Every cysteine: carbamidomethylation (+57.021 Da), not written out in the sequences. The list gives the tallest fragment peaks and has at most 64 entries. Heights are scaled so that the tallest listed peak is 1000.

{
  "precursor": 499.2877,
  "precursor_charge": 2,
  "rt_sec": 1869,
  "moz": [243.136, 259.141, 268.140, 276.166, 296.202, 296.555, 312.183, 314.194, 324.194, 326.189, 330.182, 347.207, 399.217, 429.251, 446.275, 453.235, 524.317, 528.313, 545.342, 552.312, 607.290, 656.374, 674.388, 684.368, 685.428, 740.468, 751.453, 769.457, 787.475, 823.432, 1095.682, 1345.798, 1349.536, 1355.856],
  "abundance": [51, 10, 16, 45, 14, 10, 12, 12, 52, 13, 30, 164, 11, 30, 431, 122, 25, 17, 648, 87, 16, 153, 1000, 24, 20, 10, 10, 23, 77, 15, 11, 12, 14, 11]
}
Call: [Gln->pyro-Glu]-QVIEVVATR
Assignment confidence: confident, 99%
Alternative assignments: none in contention
Modifications: cyclisation to pyroglutamate on the N-terminus | Molecular formula: C44H76N12O14 | Bonds covered: 6 of 8 | Neutral mass: 996.561 Da | Order not fixed by the main ion series: Q1-V2, T8-R9
Ions assigned:
276.17,y_2
347.21,y_3
446.28,y_4
545.34,y_5
674.39,y_6
787.48,y_7
324.19,b_3
453.24,b_4
552.31,b_5
259.14,y_2-NH3
330.18,y_3-NH3
429.25,y_4-NH3
528.31,y_5-NH3
656.37,y_6-H2O
769.46,y_7-H2O
296.20,a_3
243.14,int(IE)

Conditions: The sample comes from Phytophthora nicotianae. The digesting enzyme was trypsin. What were the spectra measured on? timsTOF Pro.